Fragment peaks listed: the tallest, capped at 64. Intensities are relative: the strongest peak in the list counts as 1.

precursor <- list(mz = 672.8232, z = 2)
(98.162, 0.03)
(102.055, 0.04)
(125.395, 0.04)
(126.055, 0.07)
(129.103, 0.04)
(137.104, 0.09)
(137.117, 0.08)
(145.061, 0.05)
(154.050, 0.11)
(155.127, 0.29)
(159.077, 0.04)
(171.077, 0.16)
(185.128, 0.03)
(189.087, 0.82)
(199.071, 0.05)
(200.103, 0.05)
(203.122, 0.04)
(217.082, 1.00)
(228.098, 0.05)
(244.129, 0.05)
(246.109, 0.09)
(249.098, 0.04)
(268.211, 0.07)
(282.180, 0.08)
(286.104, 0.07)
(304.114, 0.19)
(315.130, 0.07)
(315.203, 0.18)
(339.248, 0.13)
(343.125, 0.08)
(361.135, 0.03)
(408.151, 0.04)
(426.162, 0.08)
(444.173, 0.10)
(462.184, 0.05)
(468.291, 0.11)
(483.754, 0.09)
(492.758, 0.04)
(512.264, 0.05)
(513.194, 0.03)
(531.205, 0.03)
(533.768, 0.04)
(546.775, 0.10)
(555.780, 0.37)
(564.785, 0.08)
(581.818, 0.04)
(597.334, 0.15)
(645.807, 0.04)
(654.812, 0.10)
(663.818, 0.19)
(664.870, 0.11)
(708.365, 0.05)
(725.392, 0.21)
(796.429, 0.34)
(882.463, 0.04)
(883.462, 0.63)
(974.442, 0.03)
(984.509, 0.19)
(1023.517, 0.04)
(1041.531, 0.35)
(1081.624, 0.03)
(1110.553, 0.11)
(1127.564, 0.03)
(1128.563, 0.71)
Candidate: SESGTSAQEEAIK(+8.01)
Chance of being right: 0.99
Error: +1.7 ppm
Protein match: Precursor RNA processing 3, isoform A (Prp3, Q9VW52)
Residues: 216-228
Fragment ions:
* 217.08 = b2
* 189.09 = a2
* 1128.56 = y11
* 883.46 = y8
* 555.78 = y11-H2O++
* 1041.53 = y10
* 796.43 = y7
* 155.13 = y1
* 725.39 = y6
* 984.51 = y9
* 663.82 = parent-H2O++
* 304.11 = b3
* 597.33 = y5
* 339.25 = y3
* 1110.55 = y11-H2O
* 468.29 = y4
* 444.17 = b5-H2O
* 483.75 = y9-H2O++
* 246.11 = SGT internal
* 343.13 = b4-H2O
* 137.12 = y1-H2O
* 564.79 = y11++
* 268.21 = y2
* 286.10 = b3-H2O
* 228.10 = SGT-H2O internal
* 512.26 = y10-H2O++
* 200.10 = AQ internal
* 199.07 = b2-H2O
* 708.37 = y6-NH3
* 145.06 = SG internal
* 462.18 = b5
* 492.76 = y9++
* 1023.52 = y10-H2O
* 102.06 = imm E
* 159.08 = GT internal
* 531.21 = b6-H2O
* 361.14 = b4
* 185.13 = AI internal

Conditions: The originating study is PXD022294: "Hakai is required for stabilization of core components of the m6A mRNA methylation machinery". The sample is from Drosophila melanogaster. The sample: strain: S2R+; material: cells; silac mix: Hakai knockdown (heavy) vs lacZ control knockdown (light), forward. Proteins were cut into peptides with trypsin. Instrument: Q Exactive Plus (fragmentation by HCD).